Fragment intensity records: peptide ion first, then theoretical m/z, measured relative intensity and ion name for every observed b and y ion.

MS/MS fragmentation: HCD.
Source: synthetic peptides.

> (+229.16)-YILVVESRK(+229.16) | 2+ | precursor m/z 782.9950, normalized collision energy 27
376.276 [54] (y1) | 393.234 [58] (b1)
506.318 [43] (b2) | 595.361 [15] (b8^2)
619.409 [100] (y3) | 718.470 [40] (b4)
748.451 [20] (y4) | 817.539 [15] (b5)
847.520 [28] (y5) | 946.588 [72] (y6)
1059.672 [27] (y7) | 1172.756 [33] (y8)
1189.714 [14] (b8)

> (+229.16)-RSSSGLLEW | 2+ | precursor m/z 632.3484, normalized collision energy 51
205.097 [31] (y1) | 324.187 [14] (b4^2)
352.698 [46] (b5^2) | 386.271 [23] (b1)
409.240 [6] (b6^2) | 473.303 [4] (b2)
560.335 [6] (b3) | 647.367 [26] (b4)
704.389 [100] (b5) | 817.473 [16] (b6)

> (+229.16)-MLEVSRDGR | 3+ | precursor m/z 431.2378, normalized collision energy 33
175.119 [45] (y1) | 232.140 [100] (y2)
295.654 [3] (y5^2) | 345.188 [73] (y6^2)
347.167 [29] (y3) | 361.211 [24] (b1)
466.251 [17] (y8^2) | 473.273 [24] (b6^2)
474.295 [43] (b2) | 530.787 [91] (b7^2)
559.297 [13] (b8^2) | 603.337 [84] (b3)
702.406 [14] (b4)

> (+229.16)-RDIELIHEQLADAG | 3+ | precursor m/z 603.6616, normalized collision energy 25
147.076 [50] (y2) | 251.153 [10] (b2^2)
262.103 [20] (y3) | 485.300 [30] (b6^2)
553.830 [80] (b7^2) | 618.351 [80] (b8^2)
682.380 [90] (b9^2) | 738.922 [50] (b10^2)
774.441 [60] (b11^2) | 831.954 [100] (b12^2)

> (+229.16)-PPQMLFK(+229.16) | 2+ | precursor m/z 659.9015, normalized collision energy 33
327.223 [15] (b1) | 376.276 [68] (y1)
523.344 [54] (y2) | 552.334 [23] (b3)
636.428 [41] (y3) | 683.375 [32] (b4)
767.469 [28] (y4) | 796.459 [32] (b5)
895.527 [11] (y5) | 943.527 [20] (b6)
992.580 [100] (y6)

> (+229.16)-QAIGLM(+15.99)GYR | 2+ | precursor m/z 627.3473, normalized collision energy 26
175.119 [75] (y1) | 358.229 [100] (b1)
395.204 [17] (y3) | 429.266 [55] (b2)
542.350 [70] (b3) | 599.371 [33] (b4)
712.345 [28] (y6) | 712.456 [50] (b5)
825.429 [32] (y7) | 859.491 [38] (b6)
896.466 [58] (y8) | 916.512 [31] (b7)
1079.576 [36] (b8)

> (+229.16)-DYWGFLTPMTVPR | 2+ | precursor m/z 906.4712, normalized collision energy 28
272.172 [38] (y2) | 345.197 [94] (b1)
508.260 [99] (b2) | 694.340 [70] (b3)
700.381 [51] (y6) | 751.361 [34] (b4)
801.429 [40] (y7) | 898.430 [39] (b5)
914.513 [43] (y8) | 1011.514 [53] (b6)
1112.561 [97] (b7) | 1118.603 [100] (y10)
1304.682 [49] (y11) | 1467.745 [62] (y12)
1540.771 [20] (b11)

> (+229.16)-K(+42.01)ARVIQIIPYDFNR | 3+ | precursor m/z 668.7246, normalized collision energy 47
175.119 [92] (y1) | 289.162 [12] (y2)
314.211 [41] (b3^2) | 363.745 [10] (b4^2)
400.276 [40] (b1) | 420.287 [21] (b5^2)
436.230 [100] (y3) | 471.313 [50] (b2)
484.316 [83] (b6^2) | 540.858 [30] (b7^2)
551.257 [10] (y4) | 597.400 [7] (b8^2)
627.414 [7] (b3) | 714.321 [11] (y5)
811.373 [19] (y6) | 839.566 [10] (b5)
924.457 [4] (y7) | 967.625 [15] (b6)
1080.709 [4] (b7)

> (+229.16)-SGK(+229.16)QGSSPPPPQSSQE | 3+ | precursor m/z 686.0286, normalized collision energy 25
276.119 [23] (y2) | 363.151 [14] (y3)
450.183 [12] (y4) | 502.300 [8] (b6^2)
545.816 [80] (b7^2) | 594.343 [13] (b8^2)
691.396 [13] (b10^2) | 772.347 [6] (y7)
803.951 [100] (b12^2) | 847.467 [54] (b13^2)
869.400 [10] (y8) | 890.983 [43] (b14^2)
955.013 [8] (b15^2) | 966.453 [17] (y9)
1090.626 [9] (b7)

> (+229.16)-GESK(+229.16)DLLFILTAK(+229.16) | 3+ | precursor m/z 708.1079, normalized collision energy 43
287.192 [3] (b1) | 376.276 [23] (y1)
416.234 [7] (b2) | 430.766 [2] (b4^2)
447.313 [23] (y2) | 488.279 [100] (b5^2)
503.266 [2] (b3) | 544.821 [46] (b6^2)
548.361 [37] (y3) | 601.363 [56] (b7^2)
661.445 [31] (y4) | 674.897 [47] (b8^2)
731.440 [15] (b9^2) | 774.529 [11] (y5)
787.982 [4] (b10^2) | 921.597 [9] (y6)
975.551 [8] (b5) | 1034.681 [2] (y7)
1088.635 [3] (b6) | 1147.765 [2] (y8)
1201.719 [3] (b7) | 1348.788 [2] (b8)

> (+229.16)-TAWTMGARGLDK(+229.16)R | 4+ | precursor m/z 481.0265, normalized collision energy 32
175.119 [4] (y1) | 266.692 [100] (y2^2)
402.255 [4] (b2) | 530.963 [1] (y12^3)
551.338 [1] (y8^2) | 552.795 [1] (b8^2)
582.996 [6] (b12^3) | 588.334 [6] (b3)
667.382 [1] (y10^2) | 689.382 [4] (b4)
695.361 [74] (b11^2) | 795.940 [1] (y12^2)

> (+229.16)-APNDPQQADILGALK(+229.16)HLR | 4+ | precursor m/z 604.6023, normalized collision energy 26
175.119 [2] (y1) | 301.207 [7] (b1)
379.587 [1] (y8^3) | 391.764 [1] (y4^2)
417.282 [1] (y9^3) | 448.306 [1] (y5^2)
479.303 [1] (y11^3) | 483.824 [1] (y6^2)
512.335 [25] (y7^2) | 521.989 [2] (y12^3)
568.877 [27] (y8^2) | 597.026 [54] (y14^3)
625.419 [17] (y9^2) | 627.330 [100] (b4)
635.369 [2] (y15^3) | 682.932 [55] (y10^2)
718.451 [74] (y11^2) | 724.383 [5] (b5)
782.480 [60] (y12^2) | 846.510 [7] (y13^2)
852.441 [11] (b6) | 895.036 [3] (y14^2)
1166.564 [2] (b9)